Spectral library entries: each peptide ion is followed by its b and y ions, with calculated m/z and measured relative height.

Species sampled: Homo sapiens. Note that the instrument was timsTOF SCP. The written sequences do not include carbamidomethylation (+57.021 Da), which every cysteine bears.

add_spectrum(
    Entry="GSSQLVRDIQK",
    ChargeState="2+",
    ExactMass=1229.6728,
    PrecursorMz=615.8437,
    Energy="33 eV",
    x=[1086.627,1084.575,956.516,871.536,843.432,758.452,659.383,572.304,388.255,360.151,275.171],
    I=[28,91,48,28,35,43,100,22,59,41,83],
    ion=["y9","b10","b9","y7","b8","y6","y5","b6","y3","b4","y2"]
)

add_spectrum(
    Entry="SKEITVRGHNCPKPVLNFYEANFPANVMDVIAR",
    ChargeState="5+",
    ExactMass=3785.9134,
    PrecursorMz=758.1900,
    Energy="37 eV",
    x=[1221.123,1122.601,1085.577,1039.552,988.524,966.018,917.487,871.500,852.454,814.478,803.444,802.920,754.394,709.366,704.376,658.377,641.820,616.826,573.336,543.292,458.309,458.261,402.226,359.240,352.692,345.177,246.156],
    I=[22,14,14,34,14,38,43,31,19,19,58,27,21,18,100,24,23,27,47,33,34,31,10,19,33,19,22],
    ion=["b21²⁺","b10","y10","b18²⁺","y9","b17²⁺","y8","b8","b15²⁺","b7","y7","b14²⁺","b13²⁺","y13²⁺","y6","b6","b11²⁺","y11²⁺","y5","y10²⁺","y4","b4","y7²⁺","y3","y6²⁺","b3","y2"]
)

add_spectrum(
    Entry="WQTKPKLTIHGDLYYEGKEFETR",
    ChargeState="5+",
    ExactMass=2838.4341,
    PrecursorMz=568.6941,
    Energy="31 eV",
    x=[1158.543,995.479,922.988,872.402,866.437,841.457,809.415,803.873,769.436,759.925,717.849,681.320,641.341,579.775,552.278,544.288,498.243,433.722,405.211,405.209,385.221,315.145,276.167],
    I=[16,24,26,41,30,32,20,53,15,17,30,54,22,28,100,35,91,51,26,51,46,36,40],
    ion=["y9","y8","b15²⁺","y14²⁺","y7","b14²⁺","y6","y13²⁺","b6","b13²⁺","y11²⁺","y5","b5","y9²⁺","y4","b4","y8²⁺","y7²⁺","y6²⁺","y3","b6²⁺","b2","y2"]
)

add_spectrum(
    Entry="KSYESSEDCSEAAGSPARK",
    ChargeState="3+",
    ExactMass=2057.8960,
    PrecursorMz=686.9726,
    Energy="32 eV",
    x=[926.374,886.474,840.860,757.432,686.394,615.357,595.272,558.336,487.257,471.304,443.741,236.156],
    I=[17,14,64,42,55,45,25,69,100,53,78,81],
    ion=["b8","y9","y16²⁺","y8","y7","y6","b5","y5","y10²⁺","y4","y9²⁺","y4²⁺"]
)

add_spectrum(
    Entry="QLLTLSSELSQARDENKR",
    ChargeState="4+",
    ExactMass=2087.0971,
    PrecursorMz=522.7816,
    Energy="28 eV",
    x=[872.472,816.919,760.377,716.861,673.345,661.326,656.398,608.823,569.366,552.281,546.299,508.765,456.282,417.257,355.234],
    I=[52,49,40,100,33,43,55,97,29,94,47,55,39,34,51],
    ion=["b8","y14²⁺","y13²⁺","y12²⁺","y11²⁺","y5","b6","y10²⁺","b5","y9²⁺","y4","y8²⁺","b4","y3","b3"]
)

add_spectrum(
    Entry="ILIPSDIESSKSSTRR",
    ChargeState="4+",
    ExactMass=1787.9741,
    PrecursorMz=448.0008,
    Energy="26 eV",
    x=[734.427,725.368,679.364,676.842,633.326,606.332,575.812,519.300,519.270,454.749,432.268,411.233,340.259,227.175],
    I=[8,100,25,77,37,37,66,30,68,68,26,64,55,19],
    ion=["y6","y13²⁺","b13²⁺","y12²⁺","y11²⁺","y5","y10²⁺","y4","y9²⁺","y8²⁺","y3","y7²⁺","b3","b2"]
)

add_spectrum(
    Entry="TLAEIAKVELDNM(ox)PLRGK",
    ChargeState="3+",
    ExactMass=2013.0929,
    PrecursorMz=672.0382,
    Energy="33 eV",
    x=[1287.673,1188.604,1068.630,1059.562,957.030,955.546,946.477,900.488,864.969,831.451,826.503,800.448,771.398,743.906,727.435,722.871,717.408,708.387,649.354,644.340,599.340,594.806,592.332,570.372,530.284,528.303,473.742,473.319,416.229,415.219,360.235,359.207,286.176,285.690,215.139],
    I=[30,39,28,20,32,31,14,61,91,69,34,45,47,55,25,44,46,45,35,55,39,44,66,77,54,50,42,34,70,51,100,64,46,72,75],
    ion=["y11","y10","b10","y9","y17²⁺","b9","y8","y16²⁺","y15²⁺","y7","b8","y14²⁺","b14²⁺","y13²⁺","b7","b13²⁺","y6","y12²⁺","b12²⁺","y11²⁺","b6","y10²⁺","b11²⁺","y5","y9²⁺","b5","y8²⁺","y4","y7²⁺","b4","y3","y6²⁺","b3","y5²⁺","b2"]
)

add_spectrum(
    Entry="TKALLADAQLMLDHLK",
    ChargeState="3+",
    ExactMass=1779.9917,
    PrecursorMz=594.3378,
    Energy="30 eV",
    x=[1254.651,1025.599,997.550,912.515,869.491,840.479,784.456,776.432,756.407,713.419,692.879,684.371,625.367,598.392,592.311,527.355,513.303,512.283,499.279,414.271,397.256,392.732,378.707,357.213,313.187,301.187,299.700,260.197],
    I=[24,30,44,30,74,20,84,66,75,28,91,54,62,61,75,55,60,56,28,65,100,79,78,97,78,62,87,91],
    ion=["y11","b10","y8","b9","y7","y15²⁺","b8","y14²⁺","y6","b7","b13²⁺","y12²⁺","y5","b6","y10²⁺","b5","b10²⁺","y4","y8²⁺","b4","y3","b8²⁺","y6²⁺","b7²⁺","y5²⁺","b3","b6²⁺","y2"]
)

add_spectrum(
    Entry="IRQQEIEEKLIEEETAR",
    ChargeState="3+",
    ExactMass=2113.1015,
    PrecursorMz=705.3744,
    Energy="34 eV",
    x=[1026.521,960.500,897.479,847.416,768.436,734.332,730.386,690.896,673.844,655.352,634.354,605.289,544.801,526.310,476.246,347.204,328.180],
    I=[31,44,61,51,22,50,75,53,26,36,48,28,30,77,50,35,100],
    ion=["b8","y8","b7","y7","b6","y6","y12²⁺","b11²⁺","y11²⁺","b5","b10²⁺","y5","y9²⁺","b4","y4","y3","b5²⁺"]
)

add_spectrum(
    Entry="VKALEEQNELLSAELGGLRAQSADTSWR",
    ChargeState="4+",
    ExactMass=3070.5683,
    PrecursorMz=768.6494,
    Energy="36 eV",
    x=[1154.605,1041.521,1016.035,959.492,902.950,859.434,823.916,822.374,798.436,777.904,759.395,702.853,674.342,589.289,577.806,549.278,541.334,521.264,448.230,361.198,299.208,228.171],
    I=[15,14,27,37,49,49,33,22,29,25,60,19,43,100,23,37,34,40,13,28,44,34],
    ion=["b10","b9","y19²⁺","y18²⁺","y17²⁺","y16²⁺","y15²⁺","y7","b7","b14²⁺","y14²⁺","y13²⁺","y12²⁺","y10²⁺","b10²⁺","y4","b5","b9²⁺","y3","y2","b3","b2"]
)

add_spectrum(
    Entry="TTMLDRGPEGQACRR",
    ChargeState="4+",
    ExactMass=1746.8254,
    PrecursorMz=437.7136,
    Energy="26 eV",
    x=[707.852,690.346,651.310,593.780,562.288,515.746,491.251,487.235,374.188],
    I=[41,25,58,41,19,59,13,65,100],
    ion=["y12²⁺","y5","y11²⁺","b11²⁺","y4","y9²⁺","y3","y8²⁺","y6²⁺"]
)

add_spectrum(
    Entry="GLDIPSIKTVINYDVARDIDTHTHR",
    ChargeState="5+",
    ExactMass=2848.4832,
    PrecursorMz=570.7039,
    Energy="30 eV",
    x=[1134.098,1013.509,994.470,962.985,913.451,879.443,856.909,799.887,766.359,718.355,660.842,651.332,611.308,550.284,440.225,413.226,326.170,312.178,286.140,275.646],
    I=[17,73,40,44,72,32,70,40,35,53,40,81,72,50,99,94,100,35,35,78],
    ion=["y19²⁺","y17²⁺","y8","y16²⁺","y15²⁺","y7","y14²⁺","y13²⁺","y6","y12²⁺","y11²⁺","y5","y10²⁺","y4","y7²⁺","y3","y5²⁺","y2","b3","y4²⁺"]
)

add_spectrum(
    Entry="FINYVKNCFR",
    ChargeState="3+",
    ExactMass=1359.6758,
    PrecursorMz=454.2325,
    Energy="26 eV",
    x=[1100.531,986.488,879.472,823.424,724.356,607.311,596.261,550.769,538.266,493.747,482.218,412.216,375.203,362.682,322.187,261.160],
    I=[4,15,4,72,92,26,66,100,3,26,34,20,8,36,12,7],
    ion=["y8","y7","b7","y6","y5","y9²⁺","y4","y8²⁺","b4","y7²⁺","y3","y6²⁺","b3","y5²⁺","y2","b2"]
)